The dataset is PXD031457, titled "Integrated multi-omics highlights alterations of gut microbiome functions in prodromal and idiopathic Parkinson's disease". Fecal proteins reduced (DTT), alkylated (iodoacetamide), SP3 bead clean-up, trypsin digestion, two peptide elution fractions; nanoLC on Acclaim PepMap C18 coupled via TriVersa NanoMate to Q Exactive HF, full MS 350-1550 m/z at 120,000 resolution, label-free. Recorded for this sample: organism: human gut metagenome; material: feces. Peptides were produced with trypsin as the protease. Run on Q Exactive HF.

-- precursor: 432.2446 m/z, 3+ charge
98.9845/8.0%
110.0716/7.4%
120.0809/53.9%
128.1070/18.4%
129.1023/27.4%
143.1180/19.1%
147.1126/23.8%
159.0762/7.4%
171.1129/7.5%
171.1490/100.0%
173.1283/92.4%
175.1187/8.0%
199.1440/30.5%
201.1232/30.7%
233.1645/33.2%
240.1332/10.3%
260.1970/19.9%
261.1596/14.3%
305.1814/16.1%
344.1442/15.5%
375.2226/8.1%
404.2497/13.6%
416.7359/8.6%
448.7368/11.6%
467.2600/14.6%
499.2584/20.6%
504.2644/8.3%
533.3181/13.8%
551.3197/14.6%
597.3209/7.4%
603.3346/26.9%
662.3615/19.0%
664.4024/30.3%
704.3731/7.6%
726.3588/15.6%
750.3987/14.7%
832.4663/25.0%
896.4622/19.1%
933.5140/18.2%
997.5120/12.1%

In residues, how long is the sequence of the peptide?
Residues: 11.

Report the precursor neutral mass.
Neutral mass: 1293.712 Da; formula: (m/z − 1.00728) × 3.

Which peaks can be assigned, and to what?
147.1126 y1 +K; 597.3209 y4 +M(+15.99)FR; 726.3588 y5 +E; 896.4622 y7 +GI; 448.7368 y7^2; 997.5120 y8 +T; 499.2584 y8^2; 199.1440 b2 +VV; 129.1023 y1-18; 533.3181 y4-64; 662.3615 y5-64; 832.4663 y7-64; 416.7359 y7-64^2; 933.5140 y8-64; 467.2600 y8-64^2; 171.1490 a2; 120.0809 F immonium

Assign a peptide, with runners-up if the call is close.
- VVVTGIEM(+15.99)FRK	99%

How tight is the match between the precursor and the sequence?
Theory gives m/z 432.2444; the error is then +0.4 ppm.

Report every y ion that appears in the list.
y1, y4, y5, y7 and y8.

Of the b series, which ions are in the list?
b2.